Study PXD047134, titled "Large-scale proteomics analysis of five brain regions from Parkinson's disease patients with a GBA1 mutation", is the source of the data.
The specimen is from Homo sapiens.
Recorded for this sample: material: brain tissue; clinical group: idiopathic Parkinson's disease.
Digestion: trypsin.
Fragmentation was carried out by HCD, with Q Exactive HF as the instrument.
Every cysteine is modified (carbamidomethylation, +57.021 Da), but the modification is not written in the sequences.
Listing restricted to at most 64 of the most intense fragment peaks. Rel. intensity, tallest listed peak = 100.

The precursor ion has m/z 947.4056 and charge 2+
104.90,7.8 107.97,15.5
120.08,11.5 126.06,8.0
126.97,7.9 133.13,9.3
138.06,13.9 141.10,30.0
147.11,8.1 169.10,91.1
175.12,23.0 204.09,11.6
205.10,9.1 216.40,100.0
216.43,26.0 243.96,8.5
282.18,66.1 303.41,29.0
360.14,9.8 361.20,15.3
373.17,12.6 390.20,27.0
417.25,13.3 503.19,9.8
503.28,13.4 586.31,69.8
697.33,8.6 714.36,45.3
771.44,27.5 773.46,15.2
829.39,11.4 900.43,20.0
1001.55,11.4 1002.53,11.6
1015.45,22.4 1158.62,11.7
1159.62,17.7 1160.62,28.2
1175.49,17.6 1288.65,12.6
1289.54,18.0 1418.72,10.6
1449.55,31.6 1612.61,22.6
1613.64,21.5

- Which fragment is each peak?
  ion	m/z
a2	141.10
b2	169.10
y1	175.12
b3	282.18
y2	361.20
y4	586.31
y5-NH3	697.33
y5	714.36
y6	829.39
y7	900.43
y8	1015.45
y9	1175.49
y10	1289.54
y11	1449.55
y12	1612.61

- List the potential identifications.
  #1 PALYCNCDADQPQWR (prob. 99%)

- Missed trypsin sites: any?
  There are none.